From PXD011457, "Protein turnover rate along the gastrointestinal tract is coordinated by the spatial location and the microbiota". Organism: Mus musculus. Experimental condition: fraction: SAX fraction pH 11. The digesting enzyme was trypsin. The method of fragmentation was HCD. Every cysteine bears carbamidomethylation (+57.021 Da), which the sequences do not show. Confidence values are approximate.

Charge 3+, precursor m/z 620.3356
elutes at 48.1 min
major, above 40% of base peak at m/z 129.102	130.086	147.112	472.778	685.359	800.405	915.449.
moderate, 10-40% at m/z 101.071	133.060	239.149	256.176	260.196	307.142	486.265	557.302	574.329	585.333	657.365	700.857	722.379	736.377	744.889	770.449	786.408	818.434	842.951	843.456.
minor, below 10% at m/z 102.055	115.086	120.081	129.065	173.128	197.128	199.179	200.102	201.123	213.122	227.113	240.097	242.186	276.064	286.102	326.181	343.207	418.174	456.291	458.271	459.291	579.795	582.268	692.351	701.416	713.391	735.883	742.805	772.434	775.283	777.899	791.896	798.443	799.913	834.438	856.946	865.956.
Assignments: imm. Q at 101.07; imm. E at 102.06; b2-NH3++ at 120.08; y1-H2O at 129.10; y1-NH3 at 130.09; y1 at 147.11; int(SL-CO) at 173.13; int(AQ) at 200.10; int(SL) at 201.12; b2-NH3 at 239.15; y2-H2O at 242.19; b2 at 256.18; y2 at 260.20; b3-NH3 at 326.18; b3 at 343.21; b4 at 456.29; y4 at 459.29; y8++ at 472.78; int(RSLE) at 486.27; b10++ at 579.80; b5 at 585.33; b12++ at 700.86; y6 at 701.42; b6 at 713.39; b13++ at 736.38; b14-NH3++ at 791.90; b14++ at 800.41; b15++ at 856.95; b8 at 915.45
Match: VRSLEQSN(+0.98)SRLEAQIK (confident, 99%)
Chemical formula: C77H135N25O28
Calculated mass: 1857.9908 Da
Precursor mass error: -3.2 ppm
Explained intensity: 67%
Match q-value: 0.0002
Taxon: Mus musculus
Observed mass: 1857.985 Da